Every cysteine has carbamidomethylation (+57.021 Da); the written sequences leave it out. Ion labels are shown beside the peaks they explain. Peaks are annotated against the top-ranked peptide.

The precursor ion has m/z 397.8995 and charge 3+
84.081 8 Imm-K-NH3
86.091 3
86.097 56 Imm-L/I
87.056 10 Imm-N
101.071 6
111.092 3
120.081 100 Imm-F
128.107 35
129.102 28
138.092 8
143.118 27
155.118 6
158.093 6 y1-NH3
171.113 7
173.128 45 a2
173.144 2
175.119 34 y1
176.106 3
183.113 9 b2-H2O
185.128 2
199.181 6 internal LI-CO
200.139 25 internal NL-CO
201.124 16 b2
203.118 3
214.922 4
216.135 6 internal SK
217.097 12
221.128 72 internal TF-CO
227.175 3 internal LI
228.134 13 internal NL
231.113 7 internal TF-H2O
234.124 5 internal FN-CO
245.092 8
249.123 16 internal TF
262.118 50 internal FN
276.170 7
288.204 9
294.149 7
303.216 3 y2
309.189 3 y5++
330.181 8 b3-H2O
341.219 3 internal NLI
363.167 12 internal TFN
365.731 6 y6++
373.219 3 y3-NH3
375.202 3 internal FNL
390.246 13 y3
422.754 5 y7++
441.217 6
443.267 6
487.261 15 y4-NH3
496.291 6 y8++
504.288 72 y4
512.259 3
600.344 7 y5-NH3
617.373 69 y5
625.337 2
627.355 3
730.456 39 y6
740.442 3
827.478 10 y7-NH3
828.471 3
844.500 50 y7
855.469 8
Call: VTFNLINSKR
Probability correct: 99%
Modifications: none; Chemical formula: C53H90N16O15; Theoretical neutral mass: 1190.6772 Da; Precursor mass error: -0.4 ppm; Explained intensity: 79%; Bond coverage: 8 of 9; Protein match: Ig-like domain-containing protein (DPMN_093215, A0A9D4R1N1); Organism: Dreissena polymorpha; Observed mass: 1190.677 Da; Residues the ladder does not order: V1-T2

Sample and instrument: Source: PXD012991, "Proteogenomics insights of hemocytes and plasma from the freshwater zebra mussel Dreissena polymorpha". Origin (species): Dreissena polymorpha. Digest: trypsin. Measured on Q Exactive.